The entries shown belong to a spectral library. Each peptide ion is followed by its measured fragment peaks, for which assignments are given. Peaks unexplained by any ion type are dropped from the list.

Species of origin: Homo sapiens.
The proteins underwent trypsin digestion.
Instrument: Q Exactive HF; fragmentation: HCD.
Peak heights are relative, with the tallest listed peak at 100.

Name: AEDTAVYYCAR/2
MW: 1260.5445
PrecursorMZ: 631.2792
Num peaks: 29
102.055 30 E immonium
136.075 74 Y immonium
158.092 5 y1-NH3
173.091 86 a2
175.118 23 y1
189.086 11 int. DT-CO
199.071 15 int. DT-H2O
201.086 56 b2
217.081 21 int. DT
229.128 5 y2-NH3
245.075 9 int. ED
246.155 5 y2
288.118 11 a3
316.113 25 b3
332.137 8 y3-NH3
349.164 14 y3
387.187 6 int. DTAV
399.148 15 b4-H2O
417.157 13 b4
470.187 8 b5-H2O
488.198 8 b5
495.200 5 y4-NH3
512.227 33 y4
675.289 100 y5
774.357 77 y6
845.394 48 y7
946.439 28 y8
1043.463 6 y9-H2O
1061.467 39 y9
Confidence: confident, 99%